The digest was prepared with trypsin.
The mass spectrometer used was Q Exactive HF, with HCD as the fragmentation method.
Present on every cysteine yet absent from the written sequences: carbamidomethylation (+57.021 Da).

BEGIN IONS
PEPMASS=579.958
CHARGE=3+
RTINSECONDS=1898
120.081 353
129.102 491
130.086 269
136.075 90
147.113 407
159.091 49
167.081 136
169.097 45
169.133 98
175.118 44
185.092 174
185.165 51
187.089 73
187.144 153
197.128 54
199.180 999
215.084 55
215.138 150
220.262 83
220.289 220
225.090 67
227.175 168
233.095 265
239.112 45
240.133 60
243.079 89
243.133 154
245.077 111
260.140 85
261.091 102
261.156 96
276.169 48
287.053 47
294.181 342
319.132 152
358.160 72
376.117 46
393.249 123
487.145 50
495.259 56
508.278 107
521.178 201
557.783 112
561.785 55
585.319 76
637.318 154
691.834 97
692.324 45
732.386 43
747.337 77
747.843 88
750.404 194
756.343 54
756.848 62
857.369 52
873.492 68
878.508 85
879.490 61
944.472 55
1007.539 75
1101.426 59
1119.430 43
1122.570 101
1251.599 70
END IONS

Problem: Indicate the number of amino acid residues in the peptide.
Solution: It contains 14 residues.

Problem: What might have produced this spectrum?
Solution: LIEMEDEKLEDVFK, near certain, 99%

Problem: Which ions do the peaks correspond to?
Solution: imm(F) (120.081), y1-18 (129.102), y1-17 (130.086), y1 (147.113), y3^2 (197.128), a2 (199.180), int(IE-28) (215.138), b2 (227.175), int(EM-28) (233.095), int(EM-18) (243.079), int(IE) (243.133), int(ED) (245.077), int(EM) (261.091), y2-18 (276.169), y2 (294.181), int(LED) (358.160), int(MED) (376.117), y3 (393.249), y4 (508.278), y9^2 (561.785), y5 (637.318), y11^2 (691.834), y6-18 (732.386), y12-18^2 (747.337), y12-17^2 (747.843), y6 (750.404), y12^2 (756.343), y12^2+i (756.848), y7 (878.508), y8 (1007.539), y9 (1122.570), y10 (1251.599)

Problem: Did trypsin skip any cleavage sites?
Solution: 1 missed: after K8.

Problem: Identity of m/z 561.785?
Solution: m/z 561.785 = y9^2; the last 9 residues (DEKLEDVFK), charge 2+.